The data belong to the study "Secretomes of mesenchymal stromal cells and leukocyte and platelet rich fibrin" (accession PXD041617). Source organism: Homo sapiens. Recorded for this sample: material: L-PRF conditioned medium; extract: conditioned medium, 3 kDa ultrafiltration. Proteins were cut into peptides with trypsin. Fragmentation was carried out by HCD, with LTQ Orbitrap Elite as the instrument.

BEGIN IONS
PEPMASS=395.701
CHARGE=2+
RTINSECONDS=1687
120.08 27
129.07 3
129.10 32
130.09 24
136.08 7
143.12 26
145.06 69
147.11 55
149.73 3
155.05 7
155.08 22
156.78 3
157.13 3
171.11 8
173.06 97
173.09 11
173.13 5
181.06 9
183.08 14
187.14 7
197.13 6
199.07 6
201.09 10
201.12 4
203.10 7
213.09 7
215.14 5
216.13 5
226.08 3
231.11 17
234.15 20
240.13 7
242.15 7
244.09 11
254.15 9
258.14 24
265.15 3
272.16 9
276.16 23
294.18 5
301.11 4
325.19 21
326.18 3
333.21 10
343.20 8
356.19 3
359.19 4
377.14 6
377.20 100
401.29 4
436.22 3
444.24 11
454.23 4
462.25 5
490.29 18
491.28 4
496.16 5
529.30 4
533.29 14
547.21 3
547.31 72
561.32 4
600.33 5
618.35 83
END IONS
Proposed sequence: (carb)-EAGITEK, high, 90%
Modified residues: carbamylation on the N-terminus
Theoretical neutral mass: 789.3868 Da
Share of listed intensity explained: 71%
Bond coverage: 6 of 6
Source protein: Triosephosphate isomerase (TPI1, P60174)
Location: 136-142
Taxon: Homo sapiens
Precursor neutral mass: 789.387 Da
Stretches of unproven order: none
Peak identities: 147.11 is y1, 276.16 is y2, 377.20 is y3, 490.29 is y4, 547.31 is y5, 618.35 is y6, 173.06 is b1, 244.09 is b2, 301.11 is b3, 129.10 is y1-18, 130.09 is y1-17, 258.14 is y2-18, 359.19 is y3-18, 529.30 is y5-18, 265.15 is y5-18^2, 600.33 is y6-18, 226.08 is b2-18, 145.06 is a1, 129.07 is internal-AG, 143.12 is internal-GI-28, 171.11 is internal-GI, 187.14 is internal-IT-28, 197.13 is internal-IT-18, 215.14 is internal-IT, 242.15 is internal-AGI, 254.15 is internal-GIT-18, 272.16 is internal-GIT, 343.20 is internal-AGIT